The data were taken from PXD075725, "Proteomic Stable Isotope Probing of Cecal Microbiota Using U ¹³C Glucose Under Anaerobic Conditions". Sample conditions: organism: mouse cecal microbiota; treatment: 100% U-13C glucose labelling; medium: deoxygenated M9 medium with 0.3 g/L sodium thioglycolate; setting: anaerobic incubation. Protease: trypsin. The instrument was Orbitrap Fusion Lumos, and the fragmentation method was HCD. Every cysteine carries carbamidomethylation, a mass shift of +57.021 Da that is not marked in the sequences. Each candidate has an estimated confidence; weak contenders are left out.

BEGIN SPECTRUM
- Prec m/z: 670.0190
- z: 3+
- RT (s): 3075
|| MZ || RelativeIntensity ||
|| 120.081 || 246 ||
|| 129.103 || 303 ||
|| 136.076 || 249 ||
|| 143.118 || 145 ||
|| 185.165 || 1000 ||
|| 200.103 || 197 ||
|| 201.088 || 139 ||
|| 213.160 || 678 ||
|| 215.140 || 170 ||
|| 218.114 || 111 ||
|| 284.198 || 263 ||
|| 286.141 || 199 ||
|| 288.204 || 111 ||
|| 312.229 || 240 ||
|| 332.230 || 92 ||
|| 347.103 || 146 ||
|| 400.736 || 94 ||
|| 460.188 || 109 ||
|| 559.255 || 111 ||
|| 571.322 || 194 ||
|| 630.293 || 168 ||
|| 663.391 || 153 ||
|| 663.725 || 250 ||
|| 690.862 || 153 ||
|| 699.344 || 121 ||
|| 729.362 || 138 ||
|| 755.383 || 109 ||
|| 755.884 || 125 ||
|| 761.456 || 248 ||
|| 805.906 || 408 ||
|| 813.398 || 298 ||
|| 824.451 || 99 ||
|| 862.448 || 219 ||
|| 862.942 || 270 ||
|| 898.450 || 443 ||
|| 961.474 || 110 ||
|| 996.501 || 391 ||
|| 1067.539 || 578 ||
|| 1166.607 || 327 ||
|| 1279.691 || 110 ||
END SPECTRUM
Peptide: VLAVCDALVAGDYETVGKK (0.99)
PTMs: only the fixed ones
Calculated monoisotopic mass: 2007.0347 Da
Intensity explained: 55%
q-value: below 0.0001
Peak identities: {"a2": 185.165, "b2": 213.160, "y10": 1067.539, "y17(2+)": 898.450, "y9": 996.501, "y11": 1166.607, "y1-H2O": 129.103, "y15(2+)": 813.398, "b3": 284.198, "imm. Y": 136.076, "int CDA": 347.103, "b7": 729.362, "y12": 1279.691, "int CDAL": 460.188, "y7": 824.451, "y3": 332.230}